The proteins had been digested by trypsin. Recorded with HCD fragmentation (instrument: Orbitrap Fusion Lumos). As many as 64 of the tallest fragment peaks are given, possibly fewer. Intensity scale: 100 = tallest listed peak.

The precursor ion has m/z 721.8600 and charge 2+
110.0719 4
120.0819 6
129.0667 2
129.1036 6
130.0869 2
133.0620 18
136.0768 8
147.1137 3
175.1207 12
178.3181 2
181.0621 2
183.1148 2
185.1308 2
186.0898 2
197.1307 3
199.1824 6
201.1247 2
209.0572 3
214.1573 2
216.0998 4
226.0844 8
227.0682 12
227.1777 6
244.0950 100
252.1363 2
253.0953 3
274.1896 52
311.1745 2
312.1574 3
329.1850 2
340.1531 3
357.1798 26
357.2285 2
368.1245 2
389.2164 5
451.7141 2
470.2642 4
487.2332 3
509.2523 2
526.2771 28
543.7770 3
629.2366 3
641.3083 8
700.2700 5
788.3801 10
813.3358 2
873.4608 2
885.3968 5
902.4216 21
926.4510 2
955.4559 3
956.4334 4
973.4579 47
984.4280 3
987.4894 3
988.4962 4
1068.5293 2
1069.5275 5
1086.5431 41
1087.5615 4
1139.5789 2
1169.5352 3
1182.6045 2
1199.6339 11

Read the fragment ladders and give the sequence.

Since the precursor at m/z 721.8600 has charge 2+, its neutral mass is 1441.705 Da.

y series from the C-terminal end, starting value H2O + H+ (19.018):
y1 175.1207: +156.1029 = R
y2 274.1896: +99.0689 = V
y3 389.2164: +115.0268 = D
y4 526.2771: +137.0607 = H
y5 641.3083: +115.0312 = D
y6 788.3801: +147.0718 = F
y7 902.4216: +114.0415 = N
y8 973.4579: +71.0363 = A
y9 1086.5431: +113.0852 = L/I
y10 1199.6339: +113.0908 = L/I
Going from the last y ion to the whole peptide (MH+): 243.08 = a gap (could be D + Q, or E + N, in either order)

b series (read from the N-terminus; start 1.007, a proton):
b2 244.0950: +243.0877 = a gap (could be D + Q, or E + N, or G + W, in either order)
b3 357.1798: +113.0848 = L/I
b4 470.2642: +113.0844 = L/I
b(n) 1169.5352: +699.2710 = residues left unassigned
Interval from the last b ion to the full peptide (MH+ less H2O): 255.17 = a gap (could be R + V, in either order)

Partial sequence: (243.0877 Da)LLANFDHDVR. Leu and Ile weigh the same, so both are written L.

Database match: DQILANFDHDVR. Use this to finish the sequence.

243.0877 Da is DQ, whose residues add up to 243.086.
Peptide mass: 1441.695 Da (calculated).

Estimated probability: 99%
Matched peaks:
175.1207 y1
274.1896 y2
389.2164 y3
526.2771 y4
641.3083 y5
788.3801 y6
902.4216 y7
451.7141 y7^2+
973.4579 y8
487.2332 y8^2+
1086.5431 y9
543.7770 y9^2+
1199.6339 y10
244.0950 b2
357.1798 b3
470.2642 b4
1169.5352 b10
509.2523 y4-17
885.3968 y7-17
955.4559 y8-18
956.4334 y8-17
1068.5293 y9-18
1182.6045 y10-17
226.0844 b2-18
227.0682 b2-17
340.1531 b3-17
216.0998 a2
329.1850 a3
185.1308 int LA
186.0898 int AN
199.1824 int IL-28
227.1777 int IL
253.0953 int DH
368.1245 int DHD
110.0719 imm. H
120.0819 imm. F